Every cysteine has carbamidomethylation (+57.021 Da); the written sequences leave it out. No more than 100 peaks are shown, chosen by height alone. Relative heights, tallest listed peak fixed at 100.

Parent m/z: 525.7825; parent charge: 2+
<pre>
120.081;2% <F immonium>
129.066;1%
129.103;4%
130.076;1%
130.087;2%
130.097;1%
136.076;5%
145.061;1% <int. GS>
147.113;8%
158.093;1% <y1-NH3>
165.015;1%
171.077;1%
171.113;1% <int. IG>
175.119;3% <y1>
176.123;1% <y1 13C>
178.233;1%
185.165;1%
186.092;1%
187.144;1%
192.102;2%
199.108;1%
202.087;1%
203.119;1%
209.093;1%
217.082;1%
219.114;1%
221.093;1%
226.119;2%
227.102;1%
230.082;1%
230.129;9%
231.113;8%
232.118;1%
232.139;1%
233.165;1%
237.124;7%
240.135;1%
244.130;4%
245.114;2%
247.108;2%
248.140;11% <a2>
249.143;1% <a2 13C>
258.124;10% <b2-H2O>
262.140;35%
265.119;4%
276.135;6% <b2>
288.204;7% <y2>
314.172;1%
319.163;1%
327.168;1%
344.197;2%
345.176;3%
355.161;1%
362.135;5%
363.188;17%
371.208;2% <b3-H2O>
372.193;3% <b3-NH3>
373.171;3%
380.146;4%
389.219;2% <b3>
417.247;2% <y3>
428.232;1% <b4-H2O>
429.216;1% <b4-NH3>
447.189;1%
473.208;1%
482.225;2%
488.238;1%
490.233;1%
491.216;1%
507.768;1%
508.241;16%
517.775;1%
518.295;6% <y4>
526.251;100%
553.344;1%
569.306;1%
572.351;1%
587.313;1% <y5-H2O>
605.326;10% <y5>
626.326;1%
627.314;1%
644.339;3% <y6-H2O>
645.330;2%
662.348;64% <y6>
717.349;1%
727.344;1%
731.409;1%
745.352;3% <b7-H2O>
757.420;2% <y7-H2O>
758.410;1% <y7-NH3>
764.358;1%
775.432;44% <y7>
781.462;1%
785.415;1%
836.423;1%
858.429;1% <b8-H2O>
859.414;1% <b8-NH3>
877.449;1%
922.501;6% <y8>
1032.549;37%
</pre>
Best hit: QFIGSTELR
Certainty: 99%
Other contenders: none
Modifications: none
Formula: C46H75N13O15
Precursor error: -0.1 ppm
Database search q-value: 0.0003

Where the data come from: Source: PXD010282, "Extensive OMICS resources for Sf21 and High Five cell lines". Species in the dataset: Spodoptera frugiperda and Trichoplusia ni. Sample conditions: strain: High Five; material: cells; extract: tryptic peptides, high pH reversed-phase prefractionated; method: MaxQuant Andromeda peak list, HCD FTMS. Proteins were digested with trypsin. Multiply charged fragments may be listed at their singly charged m/z, since the data were charge-deconvoluted.